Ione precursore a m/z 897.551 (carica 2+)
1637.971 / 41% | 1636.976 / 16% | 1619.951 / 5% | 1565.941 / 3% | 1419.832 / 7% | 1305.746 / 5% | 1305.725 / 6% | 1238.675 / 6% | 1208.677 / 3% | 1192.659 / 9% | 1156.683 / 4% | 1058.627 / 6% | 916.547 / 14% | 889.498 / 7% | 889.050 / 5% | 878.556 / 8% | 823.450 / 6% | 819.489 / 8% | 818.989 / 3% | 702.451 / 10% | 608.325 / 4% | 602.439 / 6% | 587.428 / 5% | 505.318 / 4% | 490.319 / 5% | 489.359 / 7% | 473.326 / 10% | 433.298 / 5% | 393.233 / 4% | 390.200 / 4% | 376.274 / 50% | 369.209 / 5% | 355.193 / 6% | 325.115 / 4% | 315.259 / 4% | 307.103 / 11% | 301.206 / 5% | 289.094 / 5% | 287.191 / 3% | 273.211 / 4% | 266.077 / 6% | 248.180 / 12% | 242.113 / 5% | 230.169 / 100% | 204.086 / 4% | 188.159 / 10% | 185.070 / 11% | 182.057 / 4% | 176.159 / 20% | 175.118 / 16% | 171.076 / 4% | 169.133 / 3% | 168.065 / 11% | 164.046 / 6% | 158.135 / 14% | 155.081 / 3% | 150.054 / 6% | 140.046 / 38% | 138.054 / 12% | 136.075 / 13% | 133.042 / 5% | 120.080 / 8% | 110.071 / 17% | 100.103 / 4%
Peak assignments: y1 +K(+229.16) (376.274), y2 +I (489.359), y3 +L (602.439), y5 +FE (878.556), b1 +(+229.16)-K(+229.16) (587.428), b2 +D (702.451), b4 +VD (916.547), b6 +FE (1192.659), b7 +L (1305.746), parent-NH3²⁺ (889.050), F immonium (120.080), cleaved tag (230.169)
Possible identities: {"(+229.16)-K(+229.16)DVDFELIK(+229.16)": "almost certain"}
Modified residues: a TMT 6/10/11-plex tag on the N-terminus, a TMT 6/10/11-plex tag on K1 and a TMT 6/10/11-plex tag on K9 | Theoretical neutral mass: 1793.0907 Da | Intensity explained: 35% | Backbone bonds with an ion: 6 of 8 | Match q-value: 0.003 | Observed mass: 1793.087 Da

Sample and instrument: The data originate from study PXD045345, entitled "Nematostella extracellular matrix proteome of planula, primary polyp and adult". Sample source (organism): Nematostella vectensis. Sample details: material: decellularized mesoglea (extracellular matrix). Proteolysis was carried out with trypsin. For these measurements the instrument was Q Exactive.